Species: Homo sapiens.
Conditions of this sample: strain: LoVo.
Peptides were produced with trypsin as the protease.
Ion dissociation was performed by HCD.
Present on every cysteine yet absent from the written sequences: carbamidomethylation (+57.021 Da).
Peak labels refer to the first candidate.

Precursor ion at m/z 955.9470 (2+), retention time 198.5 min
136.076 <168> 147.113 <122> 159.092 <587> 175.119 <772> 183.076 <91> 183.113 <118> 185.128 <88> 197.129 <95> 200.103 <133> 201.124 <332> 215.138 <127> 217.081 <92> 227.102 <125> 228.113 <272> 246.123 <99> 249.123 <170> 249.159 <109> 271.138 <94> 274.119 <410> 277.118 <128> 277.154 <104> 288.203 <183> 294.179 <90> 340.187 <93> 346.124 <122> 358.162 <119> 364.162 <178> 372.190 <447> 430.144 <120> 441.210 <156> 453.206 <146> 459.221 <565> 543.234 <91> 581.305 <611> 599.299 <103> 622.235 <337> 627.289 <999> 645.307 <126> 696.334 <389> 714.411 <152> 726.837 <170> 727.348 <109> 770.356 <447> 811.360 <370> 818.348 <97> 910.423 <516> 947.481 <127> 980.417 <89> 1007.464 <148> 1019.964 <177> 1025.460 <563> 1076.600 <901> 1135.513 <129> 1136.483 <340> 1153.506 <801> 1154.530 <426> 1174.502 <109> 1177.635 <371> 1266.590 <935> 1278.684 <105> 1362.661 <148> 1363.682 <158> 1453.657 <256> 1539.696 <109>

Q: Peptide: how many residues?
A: Number of residues: 15.

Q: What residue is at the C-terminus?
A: Arginine (R)

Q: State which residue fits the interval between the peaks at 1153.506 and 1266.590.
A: The gap amounts to 113.084; the matching residue is leucine or isoleucine (L/I) at residue mass 113.084.

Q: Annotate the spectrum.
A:
- y1, 175.119
- y3, 453.206
- y4, 581.305
- y5, 696.334
- y6, 811.360
- y7, 910.423
- y8, 1025.460
- y9, 1153.506
- y10, 1266.590
- y11 2+, 726.837
- y12, 1539.696
- y12 2+, 770.356
- b3, 372.190
- b4, 459.221
- b5, 645.307
- y9-H2O, 1135.513
- y9-NH3, 1136.483
- b4-H2O, 441.210
- b5-H2O, 627.289
- int(IS-H2O), 183.113
- int(IS), 201.124
- int(SW-CO), 246.123
- int(SW), 274.119
- imm. Y, 136.076
- imm. W, 159.092

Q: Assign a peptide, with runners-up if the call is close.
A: (pyro)-QFISWLQDVDDKYDR (secure)

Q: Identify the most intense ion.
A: m/z 627.289, ion b5-H2O, the first 5 residues (QFISW), charge 1+ after loss of water.

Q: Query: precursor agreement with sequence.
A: The theoretical value, m/z 955.9496, yields a relative error of -2.7 ppm.